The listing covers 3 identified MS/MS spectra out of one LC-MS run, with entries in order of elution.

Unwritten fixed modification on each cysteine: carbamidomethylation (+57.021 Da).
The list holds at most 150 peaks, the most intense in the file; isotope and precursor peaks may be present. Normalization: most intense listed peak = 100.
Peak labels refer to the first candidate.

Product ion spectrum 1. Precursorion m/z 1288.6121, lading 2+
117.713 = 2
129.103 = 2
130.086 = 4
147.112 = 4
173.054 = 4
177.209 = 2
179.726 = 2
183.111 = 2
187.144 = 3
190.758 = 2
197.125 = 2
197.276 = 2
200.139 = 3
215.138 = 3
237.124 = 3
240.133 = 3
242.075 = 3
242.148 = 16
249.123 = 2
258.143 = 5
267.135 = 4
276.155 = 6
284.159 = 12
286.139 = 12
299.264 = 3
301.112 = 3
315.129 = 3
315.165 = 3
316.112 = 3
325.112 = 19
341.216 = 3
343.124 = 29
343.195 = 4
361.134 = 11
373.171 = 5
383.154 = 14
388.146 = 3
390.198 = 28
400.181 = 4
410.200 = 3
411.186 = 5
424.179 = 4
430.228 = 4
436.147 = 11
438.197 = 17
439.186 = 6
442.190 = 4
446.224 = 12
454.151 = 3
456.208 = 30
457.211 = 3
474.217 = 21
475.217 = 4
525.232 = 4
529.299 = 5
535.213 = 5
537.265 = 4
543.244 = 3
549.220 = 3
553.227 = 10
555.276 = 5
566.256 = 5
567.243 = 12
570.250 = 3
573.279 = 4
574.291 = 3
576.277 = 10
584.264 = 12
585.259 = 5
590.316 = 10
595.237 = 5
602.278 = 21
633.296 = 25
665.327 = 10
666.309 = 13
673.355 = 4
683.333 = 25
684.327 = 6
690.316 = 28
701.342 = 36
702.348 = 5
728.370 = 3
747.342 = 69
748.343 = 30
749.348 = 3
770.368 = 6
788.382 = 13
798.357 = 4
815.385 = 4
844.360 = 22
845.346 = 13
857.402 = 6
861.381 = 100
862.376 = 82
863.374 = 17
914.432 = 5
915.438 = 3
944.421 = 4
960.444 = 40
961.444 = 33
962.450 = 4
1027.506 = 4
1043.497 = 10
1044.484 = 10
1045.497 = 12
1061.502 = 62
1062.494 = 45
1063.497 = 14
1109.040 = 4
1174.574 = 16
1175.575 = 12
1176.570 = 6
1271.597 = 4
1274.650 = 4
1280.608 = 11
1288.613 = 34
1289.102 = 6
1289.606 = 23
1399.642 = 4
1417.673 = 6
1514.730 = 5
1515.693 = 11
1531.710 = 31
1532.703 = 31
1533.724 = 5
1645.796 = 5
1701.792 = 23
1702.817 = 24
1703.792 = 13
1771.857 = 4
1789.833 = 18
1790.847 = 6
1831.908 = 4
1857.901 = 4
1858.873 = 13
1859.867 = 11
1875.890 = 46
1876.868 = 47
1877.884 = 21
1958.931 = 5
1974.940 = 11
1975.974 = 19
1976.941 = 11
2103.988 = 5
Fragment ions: [(861.381, "y8"), (747.342, "y7"), (1061.502, "y10"), (1875.890, "y18"), (960.444, "y9"), (701.342, "b7"), (1288.613, "precursor 2+"), (961.444, "y9 isotope"), (1532.703, "y14 isotope"), (1531.710, "y14"), (456.208, "b5-H2O"), (748.343, "y7 isotope"), (343.124, "b4-H2O"), (390.198, "y3"), (690.316, "y6"), (633.296, "y5"), (683.333, "b7-H2O"), (1701.792, "y16"), (844.360, "y8-NH3"), (602.278, "b6"), (474.217, "b5"), (1174.574, "y11"), (242.148, "internal LQ"), (1858.873, "y18-NH3"), (788.382, "b8"), (446.224, "a5"), (1175.575, "y11 isotope"), (1045.497, "b11"), (584.264, "b6-H2O"), (361.134, "b4"), (1974.940, "y19"), (1859.867, "y18-NH3 isotope"), (1043.497, "y10-H2O"), (576.277, "y4"), (1044.484, "y10-NH3"), (684.327, "b7-NH3"), (770.368, "b8-H2O"), (1417.673, "y13"), (276.155, "y2"), (1176.570, "y11 2nd isotope"), (857.402, "b9-H2O"), (373.171, "y3-NH3"), (585.259, "b6-NH3"), (914.432, "b10-H2O"), (258.143, "y2-H2O"), (702.348, "b7 isotope"), (1271.597, "y12-NH3"), (343.195, "internal TLQ"), (962.450, "y9 2nd isotope"), (1027.506, "b11-H2O"), (430.228, "internal STLQ"), (147.112, "y1"), (475.217, "b5 isotope"), (130.086, "y1-NH3"), (1399.642, "y13-H2O"), (173.054, "b2"), (915.438, "b10-H2O isotope"), (749.348, "y7 2nd isotope"), (187.144, "internal TL-CO"), (341.216, "internal LQV"), (215.138, "internal TL"), (457.211, "b5-H2O isotope"), (242.075, "b3-H2O"), (315.165, "internal QVS"), (129.103, "y1-H2O")]
Call: GDSTLQVSSGLNENLTVNGGGWNEK [99%]
PTMs: none; Chemical formula: C107H170N32O42; Order taken from the database: G1-D2, S3-T4, G10-L11, E13-N14

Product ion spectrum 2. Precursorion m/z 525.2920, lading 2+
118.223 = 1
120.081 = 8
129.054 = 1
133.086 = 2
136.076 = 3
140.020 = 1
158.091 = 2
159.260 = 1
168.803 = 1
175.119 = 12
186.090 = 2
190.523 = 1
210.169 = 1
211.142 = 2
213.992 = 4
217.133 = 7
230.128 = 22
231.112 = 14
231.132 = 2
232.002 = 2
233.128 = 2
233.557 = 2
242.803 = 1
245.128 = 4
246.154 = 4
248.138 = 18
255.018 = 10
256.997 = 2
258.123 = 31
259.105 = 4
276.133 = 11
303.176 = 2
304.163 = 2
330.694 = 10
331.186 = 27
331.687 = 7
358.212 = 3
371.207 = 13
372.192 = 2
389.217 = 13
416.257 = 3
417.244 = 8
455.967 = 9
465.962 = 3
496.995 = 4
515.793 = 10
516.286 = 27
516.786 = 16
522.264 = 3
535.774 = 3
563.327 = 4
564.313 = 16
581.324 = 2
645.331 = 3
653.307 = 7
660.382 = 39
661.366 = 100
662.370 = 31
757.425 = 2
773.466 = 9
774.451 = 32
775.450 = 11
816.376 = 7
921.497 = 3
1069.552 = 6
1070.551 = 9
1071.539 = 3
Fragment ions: [(661.366, "y5"), (774.451, "y6"), (662.370, "y5 isotope"), (258.123, "b2-H2O"), (516.286, "precursor-H2O 2+"), (331.186, "y5 2+"), (248.138, "a2"), (564.313, "y4"), (516.786, "precursor-H2O 2+ isotope"), (371.207, "b3-H2O"), (389.217, "b3"), (175.119, "y1"), (775.450, "y6 isotope"), (276.133, "b2"), (417.244, "y3"), (120.081, "immonium F"), (217.133, "internal PF-CO"), (331.687, "y5 2+ isotope"), (259.105, "b2-NH3"), (245.128, "internal PF"), (358.212, "internal FLP"), (757.425, "y6-NH3"), (211.142, "internal LP"), (372.192, "b3-NH3"), (304.163, "y2"), (158.091, "y1-NH3")]
Call: QFLPFLQ[Deamidated]R [99%]
PTMs: deamidation on Q7; Chemical formula: C51H76N12O12; Order taken from the database: Q1-F2

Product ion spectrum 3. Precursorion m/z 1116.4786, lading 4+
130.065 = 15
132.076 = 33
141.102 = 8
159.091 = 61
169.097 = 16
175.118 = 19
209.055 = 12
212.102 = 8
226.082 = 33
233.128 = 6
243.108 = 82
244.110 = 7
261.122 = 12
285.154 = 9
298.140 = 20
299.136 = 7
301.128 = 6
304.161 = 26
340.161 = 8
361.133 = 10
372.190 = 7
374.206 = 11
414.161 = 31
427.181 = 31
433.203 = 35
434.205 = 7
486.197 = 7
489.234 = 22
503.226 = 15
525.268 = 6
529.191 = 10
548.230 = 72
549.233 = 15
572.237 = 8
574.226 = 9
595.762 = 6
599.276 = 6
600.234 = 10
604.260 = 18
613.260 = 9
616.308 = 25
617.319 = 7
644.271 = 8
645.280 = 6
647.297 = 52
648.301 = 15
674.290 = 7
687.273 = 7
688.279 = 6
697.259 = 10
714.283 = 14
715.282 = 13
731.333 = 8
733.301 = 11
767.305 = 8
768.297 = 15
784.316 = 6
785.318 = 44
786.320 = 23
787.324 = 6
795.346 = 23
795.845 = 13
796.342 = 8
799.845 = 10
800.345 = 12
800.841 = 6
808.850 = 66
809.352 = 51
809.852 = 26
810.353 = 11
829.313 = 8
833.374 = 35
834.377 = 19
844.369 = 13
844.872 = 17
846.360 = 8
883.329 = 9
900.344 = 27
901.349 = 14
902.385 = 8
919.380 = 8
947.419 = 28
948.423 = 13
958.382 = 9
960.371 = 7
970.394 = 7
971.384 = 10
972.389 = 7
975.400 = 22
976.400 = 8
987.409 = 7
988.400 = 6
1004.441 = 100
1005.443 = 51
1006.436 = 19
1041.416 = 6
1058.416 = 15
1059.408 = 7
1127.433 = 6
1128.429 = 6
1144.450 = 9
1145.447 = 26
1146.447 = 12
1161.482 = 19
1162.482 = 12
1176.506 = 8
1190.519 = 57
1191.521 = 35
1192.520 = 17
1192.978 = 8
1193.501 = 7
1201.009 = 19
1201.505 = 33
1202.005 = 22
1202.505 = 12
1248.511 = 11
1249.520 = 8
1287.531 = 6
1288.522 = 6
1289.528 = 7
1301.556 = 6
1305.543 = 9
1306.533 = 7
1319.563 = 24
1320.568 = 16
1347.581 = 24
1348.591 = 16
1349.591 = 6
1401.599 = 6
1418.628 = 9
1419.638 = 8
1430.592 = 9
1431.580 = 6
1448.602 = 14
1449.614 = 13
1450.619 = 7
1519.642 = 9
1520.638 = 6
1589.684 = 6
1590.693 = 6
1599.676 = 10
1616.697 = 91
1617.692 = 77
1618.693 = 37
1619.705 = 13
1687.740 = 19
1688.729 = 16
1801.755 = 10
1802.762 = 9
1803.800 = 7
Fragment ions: [(1004.441, "y8"), (1616.697, "y13"), (243.108, "b2"), (1617.692, "y13 isotope"), (548.230, "y4"), (808.850, "y13 2+"), (159.091, "immonium W"), (1190.519, "y9"), (647.297, "y5"), (1005.443, "y8 isotope"), (809.352, "y13 2+ isotope"), (1618.693, "y13 2nd isotope"), (833.374, "y6"), (1191.521, "y9 isotope"), (433.203, "y3"), (226.082, "b2-NH3"), (1201.505, "y20 2+ isotope"), (414.161, "internal DPNS"), (427.181, "internal PAEE"), (947.419, "y7"), (809.852, "y13 2+ 2nd isotope"), (304.161, "y2"), (616.308, "b5"), (1319.563, "y10"), (975.400, "b8"), (1202.005, "y20 2+ 2nd isotope"), (489.234, "internal PYID"), (298.140, "internal PAE"), (1161.482, "b9"), (175.118, "y1"), (1687.740, "y14"), (1201.009, "y20 2+"), (834.377, "y6 isotope"), (604.260, "internal PYIDD"), (1192.520, "y9 2nd isotope"), (844.872, "y14 2+ isotope"), (1320.568, "y10 isotope"), (169.097, "internal AP"), (1688.729, "y14 isotope"), (648.301, "y5 isotope"), (549.233, "y4 isotope"), (503.226, "b4"), (1448.602, "y11"), (714.283, "internal PNSDWN"), (1619.705, "y13 3rd isotope"), (715.282, "internal PNSDWN isotope"), (844.369, "y14 2+"), (1449.614, "y11 isotope"), (948.423, "y7 isotope"), (1202.505, "y20 2+ 3rd isotope"), (261.122, "internal PY"), (800.345, "y13-NH3 2+"), (1162.482, "b9 isotope"), (733.301, "internal PYIDDE"), (374.206, "internal PYI"), (810.353, "y13 2+ 3rd isotope"), (1248.511, "b10"), (1599.676, "y13-NH3"), (361.133, "internal SSAD"), (799.845, "y13-H2O 2+"), (1305.543, "b11"), (1418.628, "b12"), (1430.592, "y11-H2O"), (285.154, "internal GLN"), (1519.642, "y12"), (958.382, "b8-NH3"), (613.260, "internal PAEEW"), (1144.450, "b9-NH3"), (731.333, "b6"), (141.102, "internal AP-CO"), (1419.638, "b12 isotope"), (212.102, "internal PN"), (976.400, "b8 isotope"), (1249.520, "b10 isotope"), (340.161, "b3"), (846.360, "b7"), (486.197, "b4-NH3"), (434.205, "y3 isotope"), (987.409, "y8-NH3"), (372.190, "internal SGLN"), (244.110, "b2 isotope"), (299.136, "internal PNS"), (1450.619, "y11 2nd isotope"), (1401.599, "b12-NH3"), (1301.556, "y10-H2O"), (1520.638, "y12 isotope"), (599.276, "b5-NH3"), (233.128, "internal PY-CO"), (301.128, "internal WN"), (595.762, "y9 2+"), (1287.531, "b11-H2O"), (800.841, "y13-NH3 2+ isotope"), (1589.684, "b14"), (1590.693, "b14 isotope")]
Call: NQPYIDDEWSGLNGLSSADPNSDWNAPAEEWGNWVDEER [99%]
PTMs: none; Chemical formula: C194H268N52O71; Order taken from the database: N1-Q2, N13-G14, L15-D19, P20-N25

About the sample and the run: Sampled organism(s): Homo sapiens. The digesting enzyme was trypsin. The technique used to fragment the peptides was HCD.